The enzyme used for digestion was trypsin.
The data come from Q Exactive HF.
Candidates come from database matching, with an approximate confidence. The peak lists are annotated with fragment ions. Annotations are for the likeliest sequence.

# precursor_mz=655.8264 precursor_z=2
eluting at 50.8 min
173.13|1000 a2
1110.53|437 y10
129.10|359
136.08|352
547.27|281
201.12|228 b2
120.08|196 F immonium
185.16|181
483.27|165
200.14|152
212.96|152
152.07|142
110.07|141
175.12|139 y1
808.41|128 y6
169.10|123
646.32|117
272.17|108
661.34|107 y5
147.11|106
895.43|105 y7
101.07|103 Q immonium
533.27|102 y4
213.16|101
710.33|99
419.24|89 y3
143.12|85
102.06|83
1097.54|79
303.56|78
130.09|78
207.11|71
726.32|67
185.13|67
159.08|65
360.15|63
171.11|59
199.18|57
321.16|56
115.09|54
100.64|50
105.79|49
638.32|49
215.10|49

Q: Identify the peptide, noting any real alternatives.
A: TVGGTSFQNPFR
How sure: 99%
Competing matches: none in contention

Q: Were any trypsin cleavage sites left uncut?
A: There are none.

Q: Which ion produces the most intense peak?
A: m/z 173.13 is identified as a2, representing the first 2 residues (TV), charge 1+, minus CO.